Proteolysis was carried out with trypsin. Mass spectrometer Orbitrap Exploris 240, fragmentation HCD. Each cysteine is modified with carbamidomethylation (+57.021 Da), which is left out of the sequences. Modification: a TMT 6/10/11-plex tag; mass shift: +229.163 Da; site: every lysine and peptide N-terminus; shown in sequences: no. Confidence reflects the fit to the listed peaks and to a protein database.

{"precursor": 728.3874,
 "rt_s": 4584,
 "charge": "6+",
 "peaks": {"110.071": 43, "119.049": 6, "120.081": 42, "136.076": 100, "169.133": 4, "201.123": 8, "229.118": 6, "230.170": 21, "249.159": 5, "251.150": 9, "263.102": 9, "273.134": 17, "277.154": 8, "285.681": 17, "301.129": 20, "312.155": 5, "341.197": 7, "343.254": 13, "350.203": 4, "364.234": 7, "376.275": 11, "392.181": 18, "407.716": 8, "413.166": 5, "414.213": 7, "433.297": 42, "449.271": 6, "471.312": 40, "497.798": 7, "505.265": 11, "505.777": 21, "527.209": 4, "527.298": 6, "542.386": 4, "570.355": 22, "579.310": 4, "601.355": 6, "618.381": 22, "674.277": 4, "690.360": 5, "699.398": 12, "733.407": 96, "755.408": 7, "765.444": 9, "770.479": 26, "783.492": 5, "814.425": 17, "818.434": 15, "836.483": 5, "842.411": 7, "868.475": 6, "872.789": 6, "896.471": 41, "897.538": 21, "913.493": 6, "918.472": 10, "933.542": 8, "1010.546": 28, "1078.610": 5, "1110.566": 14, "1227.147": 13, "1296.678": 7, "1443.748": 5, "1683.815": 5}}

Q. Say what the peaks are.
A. 376.275: y1; 433.297: y2; 570.355: y3; 285.681: y3^2; 699.398: y4; 350.203: y4^2; 814.425: y5; 407.716: y5^2; 913.493: y6; 1010.546: y7; 505.777: y7^2; 579.310: y8^2; 1683.815: y13; 842.411: y13^2; 1227.147: y18^2; 818.434: y18^3; 872.789: y19^3; 918.472: y20^3; 343.254: b1; 471.312: b2; 618.381: b3; 733.407: b4; 896.471: b5; 1110.566: b7; 341.197: y4-18^2; 601.355: b3-17; 868.475: a5; 201.123: int. DL-28; 229.118: int. DL; 249.159: int. LY-28; 251.150: int. IH; 263.102: int. FD; 273.134: int. HY-28; 277.154: int. LY; 301.129: int. HY; 312.155: int. PVD; 364.234: int. LIH; 392.181: int. DLY; 413.166: int. PGEE; 414.213: int. IHY; 505.265: int. DLYL; 527.209: int. PGEEN; 527.298: int. YLIH; 542.386: int. ALK; 674.277: int. PGEENF; 770.479: int. PMALK; 110.071: imm(H); 120.081: imm(F); 136.076: imm(Y); 230.170: intact tag

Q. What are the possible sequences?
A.
#1 LQFDYVDLYLIHYPMALKPGEENFPVDEHGK (prob. 99%)

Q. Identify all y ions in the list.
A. y1, y2, y3, y4, y5, y6, y7, y8, y13, y18, y19 and y20.